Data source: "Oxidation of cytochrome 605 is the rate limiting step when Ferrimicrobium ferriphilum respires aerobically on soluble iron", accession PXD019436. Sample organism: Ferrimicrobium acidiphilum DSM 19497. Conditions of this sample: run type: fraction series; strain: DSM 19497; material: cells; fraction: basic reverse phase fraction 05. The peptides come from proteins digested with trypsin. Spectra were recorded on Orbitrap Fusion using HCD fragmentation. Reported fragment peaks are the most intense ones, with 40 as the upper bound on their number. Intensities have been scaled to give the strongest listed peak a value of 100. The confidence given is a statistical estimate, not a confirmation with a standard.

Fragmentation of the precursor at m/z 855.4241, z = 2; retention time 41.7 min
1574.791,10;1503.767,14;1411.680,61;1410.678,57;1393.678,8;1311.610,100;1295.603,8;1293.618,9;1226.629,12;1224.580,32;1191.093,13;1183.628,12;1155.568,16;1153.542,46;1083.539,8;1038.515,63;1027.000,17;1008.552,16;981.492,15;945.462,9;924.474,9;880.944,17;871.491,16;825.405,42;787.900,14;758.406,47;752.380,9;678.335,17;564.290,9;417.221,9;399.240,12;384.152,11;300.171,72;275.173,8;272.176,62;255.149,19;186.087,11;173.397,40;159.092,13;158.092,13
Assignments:
- y4, 417.221
- y5, 564.290
- y6, 678.335
- y7, 825.405
- y8, 924.474
- y9, 981.492
- y10, 1038.515
- y11, 1153.542
- y12, 1224.580
- y13, 1311.610
- y14, 1410.678
- b2, 300.171
- b3, 399.240
- b12, 1293.618
- y1-17, 158.092
- a2, 272.176
- internal-NA, 186.087
- immonium W, 159.092
- y14 isotope, 1411.680
Ranked matches:
  WLVSADGGVFNFGNAR 99%
Mods: none
Formula: C78H112N22O22
Theoretical neutral mass: 1708.8322 Da
Mass error: +0.9 ppm
Intensity explained: 67%
Backbone bonds with an ion: 11 of 15
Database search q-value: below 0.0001
From protein: Uncharacterized protein (FEAC_00480, A0A0D8FXQ7)
Residues: 155-170
Taxon: Ferrimicrobium acidiphilum
Precursor neutral mass: 1708.834 Da
Peptide ends: one end was not made by the enzyme
Residues the ladder does not order: W1-L2, G13-R16